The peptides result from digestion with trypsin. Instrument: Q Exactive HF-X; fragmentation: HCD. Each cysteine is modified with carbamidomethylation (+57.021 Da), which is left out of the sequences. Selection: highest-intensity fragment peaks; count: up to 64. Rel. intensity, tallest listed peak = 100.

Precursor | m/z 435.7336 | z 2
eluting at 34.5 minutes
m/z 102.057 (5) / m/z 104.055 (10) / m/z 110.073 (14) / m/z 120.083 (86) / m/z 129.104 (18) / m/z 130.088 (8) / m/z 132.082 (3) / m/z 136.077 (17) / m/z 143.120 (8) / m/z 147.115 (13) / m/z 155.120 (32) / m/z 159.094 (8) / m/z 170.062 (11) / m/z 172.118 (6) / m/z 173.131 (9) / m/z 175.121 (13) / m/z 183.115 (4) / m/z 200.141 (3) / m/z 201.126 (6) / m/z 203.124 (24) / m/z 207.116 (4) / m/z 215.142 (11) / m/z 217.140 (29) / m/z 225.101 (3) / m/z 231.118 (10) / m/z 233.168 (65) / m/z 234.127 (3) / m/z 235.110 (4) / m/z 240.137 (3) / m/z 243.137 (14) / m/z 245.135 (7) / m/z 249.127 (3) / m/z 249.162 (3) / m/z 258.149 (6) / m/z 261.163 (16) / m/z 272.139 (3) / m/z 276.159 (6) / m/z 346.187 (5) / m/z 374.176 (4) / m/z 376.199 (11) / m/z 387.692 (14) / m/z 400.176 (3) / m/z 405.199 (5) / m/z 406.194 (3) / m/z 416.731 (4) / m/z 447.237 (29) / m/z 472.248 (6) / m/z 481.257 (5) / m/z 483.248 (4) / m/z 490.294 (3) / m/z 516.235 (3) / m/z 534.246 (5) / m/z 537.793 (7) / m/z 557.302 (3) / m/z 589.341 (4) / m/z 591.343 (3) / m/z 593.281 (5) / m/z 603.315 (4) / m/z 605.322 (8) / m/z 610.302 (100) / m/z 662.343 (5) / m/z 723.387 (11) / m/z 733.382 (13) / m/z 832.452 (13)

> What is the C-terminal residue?
Arginine, R.

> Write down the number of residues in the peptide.
Peptide length = 7 residues.

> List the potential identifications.
FLYASNR - 0.95

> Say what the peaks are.
y5 610.302, F immonium 120.083, a2 233.168, y4 447.237, Y immonium 136.077, b2 261.163, y1 175.121, y3 376.199, y6 723.387, y5-NH3 593.281, internal YA 235.110, internal YA-CO 207.116, y2-NH3 272.139
Further peaks fit a co-eluting peptide: VMIEVAKEEEK, charge 3, m/z 435.57; its peaks: y1 147.115, b2 231.118, y2 276.159, y4 534.246, y5 662.343, y6 733.382, y7 832.452